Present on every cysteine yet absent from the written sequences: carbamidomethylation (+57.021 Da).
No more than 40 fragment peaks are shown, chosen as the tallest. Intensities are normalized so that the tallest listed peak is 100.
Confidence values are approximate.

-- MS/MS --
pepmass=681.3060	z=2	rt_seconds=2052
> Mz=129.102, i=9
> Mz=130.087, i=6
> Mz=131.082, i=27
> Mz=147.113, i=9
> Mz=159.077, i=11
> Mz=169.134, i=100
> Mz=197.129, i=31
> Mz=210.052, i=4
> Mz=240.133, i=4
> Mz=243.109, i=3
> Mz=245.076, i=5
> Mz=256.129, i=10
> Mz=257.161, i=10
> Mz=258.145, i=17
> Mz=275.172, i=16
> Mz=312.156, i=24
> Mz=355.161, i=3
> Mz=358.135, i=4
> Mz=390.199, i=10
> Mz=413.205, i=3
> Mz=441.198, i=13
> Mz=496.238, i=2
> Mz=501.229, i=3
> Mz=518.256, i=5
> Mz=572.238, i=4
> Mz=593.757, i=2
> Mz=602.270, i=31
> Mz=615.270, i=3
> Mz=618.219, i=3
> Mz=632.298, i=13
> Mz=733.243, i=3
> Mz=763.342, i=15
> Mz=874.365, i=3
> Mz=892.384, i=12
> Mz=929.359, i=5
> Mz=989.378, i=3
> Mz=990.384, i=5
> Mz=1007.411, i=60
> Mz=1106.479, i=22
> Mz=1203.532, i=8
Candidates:
  SAPVDEMNQDQK	very strong
Elemental formula: C54H88N16O23S
Calculated mass: 1360.5929 Da
Mass error: +3.3 ppm
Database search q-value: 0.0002
Protein: Vitellogenin-5 (vit-5, P06125)
Position in protein: 149-160
Species: Caenorhabditis elegans
Assignments: 129.102 is y1-H2O, 130.087 is y1-NH3, 131.082 is a2, 147.113 is y1, 159.077 is b2, 169.134 is int(PV-CO), 197.129 is int(PV), 243.109 is int(NQ), 245.076 is int(DE), 256.129 is b3, 257.161 is y2-H2O, 258.145 is y2-NH3, 275.172 is y2, 312.156 is int(PVD), 358.135 is int(NQD), 390.199 is y3, 441.198 is int(PVDE), 501.229 is y4-NH3, 518.256 is y4, 572.238 is int(PVDEM), 593.757 is y10-NH3^2, 602.270 is y10^2, 615.270 is y5-NH3, 632.298 is y5, 763.342 is y6, 874.365 is y7-H2O, 892.384 is y7, 990.384 is y8-NH3, 1007.411 is y8, 1106.479 is y9, 1203.532 is y10

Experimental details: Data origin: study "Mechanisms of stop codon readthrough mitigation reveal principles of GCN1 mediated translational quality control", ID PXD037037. Species in the dataset: Caenorhabditis elegans and Homo sapiens. Digestion of the proteins employed trypsin. Spectra were recorded on Q Exactive HF using HCD fragmentation.